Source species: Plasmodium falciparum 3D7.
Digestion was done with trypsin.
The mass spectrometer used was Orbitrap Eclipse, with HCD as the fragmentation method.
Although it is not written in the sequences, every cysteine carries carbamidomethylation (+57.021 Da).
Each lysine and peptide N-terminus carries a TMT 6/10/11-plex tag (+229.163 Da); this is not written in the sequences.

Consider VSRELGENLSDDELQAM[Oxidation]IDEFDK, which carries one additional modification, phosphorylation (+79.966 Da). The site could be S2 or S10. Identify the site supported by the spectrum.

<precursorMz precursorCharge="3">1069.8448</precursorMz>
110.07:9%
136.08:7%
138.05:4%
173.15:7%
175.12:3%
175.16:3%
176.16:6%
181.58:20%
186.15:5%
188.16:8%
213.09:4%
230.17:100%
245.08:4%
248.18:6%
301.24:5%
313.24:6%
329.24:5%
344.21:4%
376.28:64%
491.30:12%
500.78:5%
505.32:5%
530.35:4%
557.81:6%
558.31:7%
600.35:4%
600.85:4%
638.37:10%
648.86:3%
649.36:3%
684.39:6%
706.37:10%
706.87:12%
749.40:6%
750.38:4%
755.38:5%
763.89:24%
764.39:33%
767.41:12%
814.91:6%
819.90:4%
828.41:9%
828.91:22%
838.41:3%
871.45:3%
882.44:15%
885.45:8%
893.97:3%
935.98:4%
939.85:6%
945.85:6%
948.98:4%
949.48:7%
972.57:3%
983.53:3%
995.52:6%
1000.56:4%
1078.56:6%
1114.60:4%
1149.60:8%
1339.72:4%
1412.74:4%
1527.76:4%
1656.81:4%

Placement on S10 fits b7^2 at 500.78, b8^2 at 557.81 and b7 at 1000.56; placement on S2 does not. The modification is located at S10, i.e. VSRELGENLS[Phospho]DDELQAM[Oxidation]IDEFDK.

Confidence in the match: 99%
Fragment annotation: whole tag 230.17; a1 301.24; b1 329.24; y1 376.28; y2 491.30; b7^2 500.78; b8^2 557.81; b8^2 13C 558.31; y3 638.37; b10-H3PO4^2 648.86; b10-H3PO4^2 13C 649.36; b4-NH3 684.39; b11-H3PO4^2 706.37; b11-H3PO4^2 13C 706.87; y4-H2O 749.40; b12-H3PO4^2 763.89; b12-H3PO4^2 13C 764.39; y4 767.41; b13-H3PO4^2 828.41; y5 882.44; b15-H3PO4^2 948.98; b15-H3PO4^2 13C 949.48; a7 972.57; b7-NH3 983.53; y6 995.52; b7 1000.56; y7-CH4SO 1078.56; b8 1114.60; y8-CH4SO 1149.60